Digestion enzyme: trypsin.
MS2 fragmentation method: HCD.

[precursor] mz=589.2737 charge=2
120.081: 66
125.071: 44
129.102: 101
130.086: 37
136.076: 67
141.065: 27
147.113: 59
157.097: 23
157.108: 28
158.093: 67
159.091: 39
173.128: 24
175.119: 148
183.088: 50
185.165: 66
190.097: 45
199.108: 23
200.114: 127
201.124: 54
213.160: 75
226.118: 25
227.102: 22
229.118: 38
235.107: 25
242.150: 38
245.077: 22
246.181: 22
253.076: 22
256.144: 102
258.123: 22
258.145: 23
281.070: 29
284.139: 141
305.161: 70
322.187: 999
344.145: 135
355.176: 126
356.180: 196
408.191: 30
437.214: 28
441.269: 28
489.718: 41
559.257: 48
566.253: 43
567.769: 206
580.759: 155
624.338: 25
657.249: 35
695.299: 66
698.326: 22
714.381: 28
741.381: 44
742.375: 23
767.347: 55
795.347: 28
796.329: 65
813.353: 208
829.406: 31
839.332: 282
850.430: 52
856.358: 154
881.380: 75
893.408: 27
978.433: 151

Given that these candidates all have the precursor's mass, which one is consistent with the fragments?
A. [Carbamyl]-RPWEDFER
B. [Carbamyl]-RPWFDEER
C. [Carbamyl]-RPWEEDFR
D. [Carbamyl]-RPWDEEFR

Result: C, [Carbamyl]-RPWEEDFR. Per candidate, the matched b and y ions number 7 for A, 6 for B, 10 for C and 8 for D.

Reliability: confident
Interpreted peaks: 120.081 (imm(F)); 157.108 (y_1-18); 158.093 (y_1-17); 159.091 (imm(W)); 175.119 (y_1); 200.114 (b_1); 245.077 (internal-ED); 256.144 (internal-PW-28); 284.139 (internal-PW); 305.161 (y_2-17); 322.187 (y_2); 437.214 (y_3); 489.718 (y_7^2); 566.253 (y_4); 580.759 (parent-17^2); 657.249 (internal-PWEED); 695.299 (y_5); 839.332 (b_6-17); 856.358 (b_6); 881.380 (y_6); 978.433 (y_7)